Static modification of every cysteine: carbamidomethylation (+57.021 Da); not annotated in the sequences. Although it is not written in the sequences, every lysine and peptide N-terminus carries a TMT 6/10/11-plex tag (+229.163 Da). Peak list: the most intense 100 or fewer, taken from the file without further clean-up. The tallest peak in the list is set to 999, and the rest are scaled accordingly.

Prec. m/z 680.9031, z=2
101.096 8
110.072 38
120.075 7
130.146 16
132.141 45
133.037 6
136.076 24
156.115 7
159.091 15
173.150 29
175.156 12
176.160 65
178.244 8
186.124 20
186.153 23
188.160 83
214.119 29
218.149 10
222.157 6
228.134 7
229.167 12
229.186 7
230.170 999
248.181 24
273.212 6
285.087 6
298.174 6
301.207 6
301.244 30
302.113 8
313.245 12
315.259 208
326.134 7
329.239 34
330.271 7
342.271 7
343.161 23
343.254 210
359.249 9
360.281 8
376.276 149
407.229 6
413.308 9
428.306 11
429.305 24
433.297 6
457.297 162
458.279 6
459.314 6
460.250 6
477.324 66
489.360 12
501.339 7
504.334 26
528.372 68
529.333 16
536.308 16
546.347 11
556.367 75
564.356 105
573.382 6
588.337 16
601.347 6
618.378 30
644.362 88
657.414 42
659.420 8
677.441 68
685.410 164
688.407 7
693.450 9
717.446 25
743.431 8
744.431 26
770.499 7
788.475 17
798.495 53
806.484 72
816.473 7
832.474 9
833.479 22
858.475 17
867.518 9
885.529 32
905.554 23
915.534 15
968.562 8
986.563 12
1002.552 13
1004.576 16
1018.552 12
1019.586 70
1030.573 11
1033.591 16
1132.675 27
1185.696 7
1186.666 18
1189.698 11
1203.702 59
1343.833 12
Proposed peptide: IWDVNQK
Probability: 99%
Alternative assignments: none found
PTMs: only the fixed ones | Chemical formula: C57[13C]8H103N13[15N]2O16 | Error: +0.0 ppm | Share of listed intensity explained: 46% | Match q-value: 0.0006 | From protein: Interleukin-1 receptor antagonist protein (IL1RN, P18510) | Location: 40-46 | Stretches of unproven order: none
Ion assignments:
130.15,reporter
159.09,immonium W
230.17,tag ion
315.26,a1
343.25,b1
359.25,y1-NH3
376.28,y1
501.34,a2
504.33,y2
529.33,b2
601.35,y3-NH3
618.38,y3
644.36,b3
717.45,y4
743.43,b4
832.47,y5
1018.55,y6

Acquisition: Species sampled: Homo sapiens. Protease used: trypsin. Measurements were performed with Q Exactive as the instrument.